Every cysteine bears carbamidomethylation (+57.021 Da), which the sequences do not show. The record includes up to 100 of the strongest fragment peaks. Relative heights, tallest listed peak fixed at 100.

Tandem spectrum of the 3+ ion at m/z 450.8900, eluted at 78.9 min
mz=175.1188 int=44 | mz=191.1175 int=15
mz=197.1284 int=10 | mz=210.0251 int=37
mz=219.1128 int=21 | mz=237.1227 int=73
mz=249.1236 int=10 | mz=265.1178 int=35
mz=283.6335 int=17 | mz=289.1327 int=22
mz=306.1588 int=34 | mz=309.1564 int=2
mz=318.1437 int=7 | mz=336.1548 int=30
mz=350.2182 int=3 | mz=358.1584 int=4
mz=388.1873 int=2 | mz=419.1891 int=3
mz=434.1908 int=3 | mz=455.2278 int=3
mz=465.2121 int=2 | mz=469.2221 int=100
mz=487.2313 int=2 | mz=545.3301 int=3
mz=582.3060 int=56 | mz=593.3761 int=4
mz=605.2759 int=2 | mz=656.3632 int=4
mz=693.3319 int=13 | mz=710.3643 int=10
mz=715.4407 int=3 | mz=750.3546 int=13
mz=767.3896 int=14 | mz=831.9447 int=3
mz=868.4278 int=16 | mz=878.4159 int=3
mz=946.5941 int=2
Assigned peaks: 175.1188 -> y1 +R, 306.1588 -> y2 +M, 469.2221 -> y3 +Y, 582.3060 -> y4 +I, 710.3643 -> y5 +Q, 767.3896 -> y6 +G, 868.4278 -> y7 +T, 265.1178 -> b2 +TY, 336.1548 -> b3 +A, 289.1327 -> y2-NH3, 693.3319 -> y5-NH3, 750.3546 -> y6-NH3, 318.1437 -> b3-H2O, 465.2121 -> b4-H2O, 237.1227 -> a2, 191.1175 -> int. AF-CO, 219.1128 -> int. AF, 249.1236 -> int. FT
Peptide: TYAFTGQIYMR, probability 0.99
Molecular formula: C62H91N15O17S
Intensity explained: 82%
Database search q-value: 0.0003
Source protein: Hemopexin (hpxb, A0A1S3MVQ2)
Location: 268-278

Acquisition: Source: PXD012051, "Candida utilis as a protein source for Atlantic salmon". Source species: Salmo salar. Protease for the digest: trypsin. The instrument used was Q Exactive.